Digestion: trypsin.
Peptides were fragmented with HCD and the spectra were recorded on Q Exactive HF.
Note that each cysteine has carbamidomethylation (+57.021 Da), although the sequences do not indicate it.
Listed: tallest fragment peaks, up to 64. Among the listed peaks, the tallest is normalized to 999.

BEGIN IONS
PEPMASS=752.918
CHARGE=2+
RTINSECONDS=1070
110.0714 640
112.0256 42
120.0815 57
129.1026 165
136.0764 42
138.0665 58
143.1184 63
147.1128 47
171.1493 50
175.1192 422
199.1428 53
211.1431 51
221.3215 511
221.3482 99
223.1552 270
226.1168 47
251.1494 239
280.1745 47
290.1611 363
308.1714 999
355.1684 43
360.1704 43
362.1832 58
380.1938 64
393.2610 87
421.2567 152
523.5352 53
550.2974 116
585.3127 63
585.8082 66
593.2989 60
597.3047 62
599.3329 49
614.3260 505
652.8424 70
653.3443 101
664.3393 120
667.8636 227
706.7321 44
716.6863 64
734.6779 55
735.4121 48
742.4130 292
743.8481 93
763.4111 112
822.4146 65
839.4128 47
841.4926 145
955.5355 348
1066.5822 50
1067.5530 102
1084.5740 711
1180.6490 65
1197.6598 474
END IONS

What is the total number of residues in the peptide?
It has 13 residues.

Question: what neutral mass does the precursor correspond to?
(m/z − 1.00728) × 2 = 1503.821 Da.

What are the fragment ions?
imm(H) = 110.0714, a2 = 143.1184, y1 = 175.1192, IH-CO internal = 223.1552, PQ internal = 226.1168, IH internal = 251.1494, a3 = 280.1745, b3-H2O = 290.1611, b3 = 308.1714, HIE-H2O internal = 362.1832, HIE internal = 380.1938, a4 = 393.2610, b4 = 421.2567, b5 = 550.2974, y5-NH3 = 597.3047, y10++ = 599.3329, y5 = 614.3260, b6 = 664.3393, y11++ = 667.8636, a7 = 735.4121, b7 = 763.4111, y7 = 841.4926, y8 = 955.5355, y9-NH3 = 1067.5530, y9 = 1084.5740, y10 = 1197.6598

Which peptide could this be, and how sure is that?
GIHIENVKPQVDR
Probability: 0.99
Also possible: none in contention

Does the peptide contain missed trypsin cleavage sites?
None present.